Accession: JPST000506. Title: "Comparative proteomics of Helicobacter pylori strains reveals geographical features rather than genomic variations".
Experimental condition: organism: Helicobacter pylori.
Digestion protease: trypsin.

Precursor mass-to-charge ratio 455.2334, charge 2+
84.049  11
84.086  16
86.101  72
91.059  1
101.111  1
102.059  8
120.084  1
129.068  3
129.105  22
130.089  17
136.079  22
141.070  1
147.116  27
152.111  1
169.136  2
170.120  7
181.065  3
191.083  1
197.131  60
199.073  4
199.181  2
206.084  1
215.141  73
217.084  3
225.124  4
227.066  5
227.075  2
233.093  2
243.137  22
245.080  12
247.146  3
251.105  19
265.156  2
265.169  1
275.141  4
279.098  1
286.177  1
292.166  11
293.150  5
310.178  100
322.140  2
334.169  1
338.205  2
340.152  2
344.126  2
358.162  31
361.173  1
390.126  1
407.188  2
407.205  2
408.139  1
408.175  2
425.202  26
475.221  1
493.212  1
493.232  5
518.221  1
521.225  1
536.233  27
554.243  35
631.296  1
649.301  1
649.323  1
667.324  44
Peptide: EILEDYK
Match probability: 99%
Mods: none
Elemental formula: C41H64N8O15
Calculated mass: 908.4491 Da
Precursor mass error: +3.4 ppm
Explained intensity: 61%
Bond coverage: 5 of 6
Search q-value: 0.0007
Protein: DNA protection during starvation protein (dps, P43313)
Organism: Helicobacter pylori
Matched peaks:
84.049  11 unassigned
84.086  16 unassigned
86.101  72 unassigned
91.059  1 unassigned
101.111  1 unassigned
102.059  8 unassigned
120.084  1 unassigned
129.068  3 unassigned
129.105  22 unassigned
130.089  17 unassigned
136.079  22 unassigned
141.070  1 unassigned
147.116  27 y1
152.111  1 unassigned
169.136  2 unassigned
170.120  7 unassigned
181.065  3 unassigned
191.083  1 unassigned
197.131  60 unassigned
199.073  4 unassigned
199.181  2 unassigned
206.084  1 unassigned
215.141  73 a2
217.084  3 int ED-CO
225.124  4 b2-H2O
227.066  5 int ED-H2O
227.075  2 unassigned
233.093  2 unassigned
243.137  22 b2
245.080  12 int ED
247.146  3 unassigned
251.105  19 int DY-CO
265.156  2 unassigned
265.169  1 unassigned
275.141  4 unassigned
279.098  1 int DY
286.177  1 unassigned
292.166  11 y2-H2O
293.150  5 y2-NH3
310.178  100 y2
322.140  2 unassigned
334.169  1 y5^2+
338.205  2 b3-H2O
340.152  2 int LED-H2O
344.126  2 unassigned
358.162  31 int LED
361.173  1 unassigned
390.126  1 unassigned
407.188  2 y3-H2O
407.205  2 unassigned
408.139  1 int EDY
408.175  2 y3-NH3
425.202  26 y3
475.221  1 unassigned
493.212  1 unassigned
493.232  5 unassigned
518.221  1 unassigned
521.225  1 int LEDY
536.233  27 y4-H2O
554.243  35 y4
631.296  1 unassigned
649.301  1 unassigned
649.323  1 y5-H2O
667.324  44 y5